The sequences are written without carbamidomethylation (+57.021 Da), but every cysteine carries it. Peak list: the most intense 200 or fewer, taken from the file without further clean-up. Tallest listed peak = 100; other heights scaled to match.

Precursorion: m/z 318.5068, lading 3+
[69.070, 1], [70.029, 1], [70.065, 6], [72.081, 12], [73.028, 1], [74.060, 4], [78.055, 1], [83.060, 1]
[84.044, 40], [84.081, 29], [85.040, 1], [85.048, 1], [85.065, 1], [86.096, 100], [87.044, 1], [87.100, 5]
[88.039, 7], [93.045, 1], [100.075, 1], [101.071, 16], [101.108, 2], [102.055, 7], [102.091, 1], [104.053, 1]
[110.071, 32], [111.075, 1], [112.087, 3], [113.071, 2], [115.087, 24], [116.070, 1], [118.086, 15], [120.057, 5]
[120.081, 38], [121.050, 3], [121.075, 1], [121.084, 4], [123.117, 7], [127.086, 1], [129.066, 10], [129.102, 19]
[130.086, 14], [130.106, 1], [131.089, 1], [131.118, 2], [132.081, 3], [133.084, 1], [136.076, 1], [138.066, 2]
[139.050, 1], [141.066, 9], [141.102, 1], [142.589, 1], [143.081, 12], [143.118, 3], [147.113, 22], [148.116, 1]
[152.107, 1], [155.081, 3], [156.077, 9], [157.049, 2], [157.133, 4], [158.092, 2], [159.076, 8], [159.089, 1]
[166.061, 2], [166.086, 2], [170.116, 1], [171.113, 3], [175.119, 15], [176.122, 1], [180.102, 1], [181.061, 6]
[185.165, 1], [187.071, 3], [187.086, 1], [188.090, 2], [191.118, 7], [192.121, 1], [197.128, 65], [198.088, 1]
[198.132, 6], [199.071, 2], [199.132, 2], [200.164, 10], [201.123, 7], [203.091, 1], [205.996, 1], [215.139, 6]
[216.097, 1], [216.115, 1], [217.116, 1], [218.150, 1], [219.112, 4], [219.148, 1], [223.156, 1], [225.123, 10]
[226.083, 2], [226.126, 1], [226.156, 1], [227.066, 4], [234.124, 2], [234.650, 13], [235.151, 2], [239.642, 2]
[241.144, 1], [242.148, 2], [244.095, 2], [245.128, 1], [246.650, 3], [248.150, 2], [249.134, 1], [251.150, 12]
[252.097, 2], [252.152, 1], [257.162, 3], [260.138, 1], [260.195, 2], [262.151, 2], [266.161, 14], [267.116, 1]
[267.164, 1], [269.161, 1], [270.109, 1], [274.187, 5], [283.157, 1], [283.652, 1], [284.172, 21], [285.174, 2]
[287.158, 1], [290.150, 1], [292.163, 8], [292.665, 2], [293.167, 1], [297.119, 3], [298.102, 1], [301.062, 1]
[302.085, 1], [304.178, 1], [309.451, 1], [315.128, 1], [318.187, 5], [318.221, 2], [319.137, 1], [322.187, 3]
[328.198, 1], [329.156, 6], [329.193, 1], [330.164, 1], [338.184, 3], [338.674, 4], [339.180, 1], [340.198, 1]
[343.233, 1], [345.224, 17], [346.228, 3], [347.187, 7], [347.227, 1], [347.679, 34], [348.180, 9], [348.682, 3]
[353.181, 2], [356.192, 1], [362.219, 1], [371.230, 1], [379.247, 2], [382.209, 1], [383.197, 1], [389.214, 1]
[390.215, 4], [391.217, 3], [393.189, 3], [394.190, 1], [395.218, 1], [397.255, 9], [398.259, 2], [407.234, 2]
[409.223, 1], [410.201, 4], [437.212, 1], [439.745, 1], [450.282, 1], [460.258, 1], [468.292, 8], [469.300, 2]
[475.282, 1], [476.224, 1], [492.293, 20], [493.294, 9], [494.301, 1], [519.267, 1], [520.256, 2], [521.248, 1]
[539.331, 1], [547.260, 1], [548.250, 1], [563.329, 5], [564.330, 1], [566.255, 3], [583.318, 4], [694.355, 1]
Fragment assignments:
ion	m/z
y1+	147.113
y1++	74.060
y2+	284.172
y2++	142.589
y3+	397.255
y3++	199.132
y4+	468.292
y4++	234.650
y5+	583.318
y5++	292.163
y6++	356.192
y1-H2O+	129.102
y1-NH3+	130.086
y2-H2O+	266.161
y3-H2O+	379.247
y4-H2O+	450.282
y5-H2O++	283.157
y5-NH3++	283.652
y6-NH3+	694.355
y6-H2O++	347.187
y6-NH3++	347.679
b2-H2O+	225.123
b3-H2O+	353.181
a1+	102.055
a2+	215.139
internal-QDA	315.128
internal-ALH	322.187
internal-DALH	437.212
E-H2O immonium	84.044
K-NH3 immonium	84.081
L/I immonium	86.096
D immonium	88.039
Q immonium	101.071
K immonium	101.108
H immonium	110.071
E-H2O immonium 13C	85.048
L/I immonium 13C	87.100
H immonium 13C	111.075
y1-H2O+ 13C	130.106
y1-NH3+ 13C	131.089
y1+ 13C	148.116
b2-H2O+ 13C	226.126
y4++ 13C	235.151
y2-H2O+ 13C	267.164
y2+ 13C	285.174
y5++ 13C	292.665
y5++ 13C2	293.167
y6-NH3++ 13C	348.180
y6-NH3++ 13C2	348.682
y3+ 13C	398.259
Proposed sequence: ELQDALHK
ID confidence: 98%
Runners-up: none in contention
Modifications: none
Chemical formula: C41H68N12O14
Calculated mass: 952.4978 Da
Mass error: +0.8 ppm
Matched intensity: 47%
Bond coverage: 6 of 7
Residues the ladder does not order: E1-L2

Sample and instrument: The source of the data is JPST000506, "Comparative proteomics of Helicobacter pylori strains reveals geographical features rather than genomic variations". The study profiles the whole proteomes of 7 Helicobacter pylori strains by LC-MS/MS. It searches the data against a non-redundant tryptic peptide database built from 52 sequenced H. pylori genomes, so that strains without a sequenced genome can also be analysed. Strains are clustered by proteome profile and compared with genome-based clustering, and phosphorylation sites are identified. The sample: organism: Helicobacter pylori. Cleaved with trypsin.